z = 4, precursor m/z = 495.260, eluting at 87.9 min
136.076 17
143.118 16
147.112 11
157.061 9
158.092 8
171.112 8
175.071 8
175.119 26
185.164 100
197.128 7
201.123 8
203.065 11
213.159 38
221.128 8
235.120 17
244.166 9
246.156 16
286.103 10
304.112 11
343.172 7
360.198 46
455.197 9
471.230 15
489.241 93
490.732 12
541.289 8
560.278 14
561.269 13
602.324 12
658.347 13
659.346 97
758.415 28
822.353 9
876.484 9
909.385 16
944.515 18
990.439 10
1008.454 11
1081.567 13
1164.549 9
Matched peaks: y1 (175.119); y2 (246.156); y3 (360.198); y4 (489.241); y5 (602.324); y6 (659.346); y7 (758.415); y9 (944.515); y10 (1081.567); y10++ (541.289); y12++ (658.347); y15+++ (560.278); b2 (213.159); b10++ (561.269); y1-NH3 (158.092); y3-NH3 (343.172); y4-H2O (471.230); a2 (185.164); int GI-CO (143.118); int GI (171.112); int SD-CO (175.071); int LS (201.123); int SD (203.065); int PH (235.120); int SDT-H2O (286.103); int SDT (304.112)
Likeliest peptide: VLSDTFPHHSVVGIENAR (99%)
Modified residues: none | Monoisotopic mass: 1977.0068 Da | Share of listed intensity explained: 82% | Bond coverage: 13 of 17 | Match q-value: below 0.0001 | Stretches of unproven order: V1-L2, D4-F6, P7-H8

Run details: Sampled organism(s): Arabidopsis thaliana. Experimental condition: material: seedlings; time: 8 days growth, 6 h biotin labelling; medium: liquid medium; extract: streptavidin-purified biotinylated proteins, on-bead trypsin digest. Peptides were produced with trypsin as the protease. Instrument | Q Exactive Plus.